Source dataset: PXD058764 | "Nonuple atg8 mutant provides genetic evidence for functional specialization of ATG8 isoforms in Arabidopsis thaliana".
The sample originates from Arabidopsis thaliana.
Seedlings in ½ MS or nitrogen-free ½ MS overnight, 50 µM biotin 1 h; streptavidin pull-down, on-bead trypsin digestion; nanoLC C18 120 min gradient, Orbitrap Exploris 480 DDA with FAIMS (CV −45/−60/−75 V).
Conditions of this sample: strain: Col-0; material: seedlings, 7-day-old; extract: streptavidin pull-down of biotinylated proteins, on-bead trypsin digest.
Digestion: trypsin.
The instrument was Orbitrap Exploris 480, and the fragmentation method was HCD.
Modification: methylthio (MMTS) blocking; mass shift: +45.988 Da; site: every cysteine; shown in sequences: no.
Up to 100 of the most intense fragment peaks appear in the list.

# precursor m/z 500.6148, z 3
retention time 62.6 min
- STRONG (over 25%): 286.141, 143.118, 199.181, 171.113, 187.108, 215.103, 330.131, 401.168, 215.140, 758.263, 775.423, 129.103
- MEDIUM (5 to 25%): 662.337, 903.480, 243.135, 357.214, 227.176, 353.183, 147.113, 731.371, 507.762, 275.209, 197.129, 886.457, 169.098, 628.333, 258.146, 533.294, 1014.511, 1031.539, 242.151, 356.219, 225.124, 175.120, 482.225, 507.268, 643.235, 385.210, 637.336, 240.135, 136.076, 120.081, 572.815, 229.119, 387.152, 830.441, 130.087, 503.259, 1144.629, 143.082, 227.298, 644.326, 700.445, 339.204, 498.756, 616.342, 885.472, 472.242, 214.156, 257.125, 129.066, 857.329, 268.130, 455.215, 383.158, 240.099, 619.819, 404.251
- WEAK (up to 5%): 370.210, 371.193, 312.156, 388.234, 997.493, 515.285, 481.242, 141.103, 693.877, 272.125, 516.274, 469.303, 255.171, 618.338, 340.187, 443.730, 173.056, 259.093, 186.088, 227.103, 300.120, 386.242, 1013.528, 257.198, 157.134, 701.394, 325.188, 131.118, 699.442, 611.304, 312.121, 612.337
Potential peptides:
#1 LIELQQLEEEKK [0.99]
Mods: none
Calculated mass: 1498.8243 Da
Share of listed intensity explained: 33%
Bonds covered: 11 of 11
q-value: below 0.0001
Order not fixed by the main ion series: none
Assignments: 129.103 y1-H2O, 130.087 y1-NH3, 147.113 y1, 199.181 a2, 227.176 b2, 257.198 y2-H2O, 258.146 y4-H2O 2+, 275.209 y2, 353.183 int(ELQ-H2O), 356.219 b3, 370.210 int(LQQ), 371.193 int(ELQ), 386.242 y3-H2O, 404.251 y3, 443.730 y7-NH3 2+, 469.303 b4, 507.268 y8-H2O 2+, 507.762 y8-NH3 2+, 515.285 y4-H2O, 516.274 y8 2+, 533.294 y4, 572.815 y9 2+, 628.333 y10-H2O 2+, 637.336 y10 2+, 644.326 y5-H2O, 662.337 y5, 693.877 y11 2+, 775.423 y6, 885.472 y7-H2O, 886.457 y7-NH3, 903.480 y7, 1013.528 y8-H2O, 1014.511 y8-NH3, 1031.539 y8, 1144.629 y9